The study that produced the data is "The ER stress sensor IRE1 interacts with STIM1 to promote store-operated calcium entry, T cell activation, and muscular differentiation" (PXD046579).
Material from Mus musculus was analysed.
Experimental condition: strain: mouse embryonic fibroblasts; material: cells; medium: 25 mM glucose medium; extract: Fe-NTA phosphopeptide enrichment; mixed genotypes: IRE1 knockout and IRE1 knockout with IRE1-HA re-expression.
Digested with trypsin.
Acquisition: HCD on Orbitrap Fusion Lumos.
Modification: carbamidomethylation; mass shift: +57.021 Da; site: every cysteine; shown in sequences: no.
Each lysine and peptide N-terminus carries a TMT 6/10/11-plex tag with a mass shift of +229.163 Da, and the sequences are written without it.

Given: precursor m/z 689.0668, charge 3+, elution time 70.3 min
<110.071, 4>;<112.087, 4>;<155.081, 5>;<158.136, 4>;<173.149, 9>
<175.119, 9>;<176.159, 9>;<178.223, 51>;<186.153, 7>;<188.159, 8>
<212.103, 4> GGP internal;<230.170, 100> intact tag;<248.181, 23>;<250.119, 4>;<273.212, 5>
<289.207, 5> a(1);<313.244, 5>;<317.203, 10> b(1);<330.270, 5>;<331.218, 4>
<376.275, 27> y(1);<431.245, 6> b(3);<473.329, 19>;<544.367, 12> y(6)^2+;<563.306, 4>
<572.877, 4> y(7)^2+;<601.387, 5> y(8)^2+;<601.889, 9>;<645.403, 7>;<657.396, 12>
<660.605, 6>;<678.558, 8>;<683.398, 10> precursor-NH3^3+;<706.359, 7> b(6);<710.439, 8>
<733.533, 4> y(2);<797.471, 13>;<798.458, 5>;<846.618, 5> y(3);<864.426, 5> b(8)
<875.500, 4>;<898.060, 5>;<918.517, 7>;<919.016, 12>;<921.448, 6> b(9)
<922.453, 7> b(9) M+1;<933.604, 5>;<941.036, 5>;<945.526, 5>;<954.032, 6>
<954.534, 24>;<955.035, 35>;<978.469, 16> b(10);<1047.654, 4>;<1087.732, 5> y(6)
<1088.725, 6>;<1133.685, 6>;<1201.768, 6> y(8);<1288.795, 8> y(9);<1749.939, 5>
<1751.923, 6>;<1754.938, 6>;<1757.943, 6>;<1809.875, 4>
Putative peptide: SGGSSTASGGPGSLKK (0.99)
Modifications: only the fixed ones
Elemental formula: C79[13C]12H156N21[15N]3O29
Mass error: +0.1 ppm
Share of listed intensity explained: 39%
Bond coverage: 10 of 15
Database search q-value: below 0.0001
Protein match: Splicing factor, arginine/serine-rich 19 (Scaf1, Q5U4C3)
Protein positions: 876-891
Taxon: Mus musculus
Observed mass: 2064.179 Da
Order taken from the database: S4-T6, P11-S13